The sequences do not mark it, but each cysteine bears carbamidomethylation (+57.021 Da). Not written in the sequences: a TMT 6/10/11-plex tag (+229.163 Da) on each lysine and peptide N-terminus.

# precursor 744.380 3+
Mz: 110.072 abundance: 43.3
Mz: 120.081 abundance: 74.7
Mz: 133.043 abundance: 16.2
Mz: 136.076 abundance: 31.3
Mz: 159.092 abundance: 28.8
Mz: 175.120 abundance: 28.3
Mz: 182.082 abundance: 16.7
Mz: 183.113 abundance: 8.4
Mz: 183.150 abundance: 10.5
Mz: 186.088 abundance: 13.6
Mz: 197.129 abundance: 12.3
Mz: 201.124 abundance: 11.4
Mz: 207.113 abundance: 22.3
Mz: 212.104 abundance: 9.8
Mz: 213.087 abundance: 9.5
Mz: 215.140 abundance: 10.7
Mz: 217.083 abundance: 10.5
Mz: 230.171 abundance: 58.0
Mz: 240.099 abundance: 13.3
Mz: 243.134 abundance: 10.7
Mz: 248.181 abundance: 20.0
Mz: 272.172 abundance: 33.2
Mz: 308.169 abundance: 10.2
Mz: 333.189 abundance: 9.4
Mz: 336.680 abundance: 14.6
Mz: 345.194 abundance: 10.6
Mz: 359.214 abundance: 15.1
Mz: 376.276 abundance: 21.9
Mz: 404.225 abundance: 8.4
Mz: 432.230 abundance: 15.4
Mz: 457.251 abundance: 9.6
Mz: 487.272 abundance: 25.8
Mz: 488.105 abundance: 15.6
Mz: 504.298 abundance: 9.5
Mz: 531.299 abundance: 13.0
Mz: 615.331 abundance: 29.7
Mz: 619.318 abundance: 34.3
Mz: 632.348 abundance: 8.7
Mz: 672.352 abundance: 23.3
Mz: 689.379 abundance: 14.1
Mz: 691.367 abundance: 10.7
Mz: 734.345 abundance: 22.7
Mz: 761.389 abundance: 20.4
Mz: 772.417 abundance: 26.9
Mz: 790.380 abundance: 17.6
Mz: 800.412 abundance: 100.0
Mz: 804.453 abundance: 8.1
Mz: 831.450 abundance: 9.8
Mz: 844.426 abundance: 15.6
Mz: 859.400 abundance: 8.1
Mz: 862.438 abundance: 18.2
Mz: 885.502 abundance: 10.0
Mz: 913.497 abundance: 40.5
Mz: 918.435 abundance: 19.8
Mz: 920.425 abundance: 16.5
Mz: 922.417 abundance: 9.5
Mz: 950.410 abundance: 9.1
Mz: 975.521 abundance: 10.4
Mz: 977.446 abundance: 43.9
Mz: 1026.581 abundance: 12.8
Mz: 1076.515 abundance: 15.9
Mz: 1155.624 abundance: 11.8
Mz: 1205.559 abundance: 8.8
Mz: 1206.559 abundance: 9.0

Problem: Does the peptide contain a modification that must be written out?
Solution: Yes. To report: deamidation on N12.

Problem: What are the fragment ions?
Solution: y1 +R 175.120, y3 +SA 333.189, y4 +A 404.225, y6 +NT 619.318, y7 +N(deam) 734.345, y8 +W 920.425, y9 +G 977.446, y10 +V 1076.515, y11 +E 1205.559, b1 +E 359.214, b2 +Q 487.272, b3 +Q 615.331, b4 +G 672.352, b5 +Q 800.412, b6 +L 913.497, b7 +L 1026.581, b8 +E 1155.624, a5 772.417, a6 885.502, immonium W 159.092, whole tag 230.171, y11 M+1 1206.559

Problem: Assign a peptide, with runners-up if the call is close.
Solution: EQQGQLLEVGWN(deam)NTASAR, 95%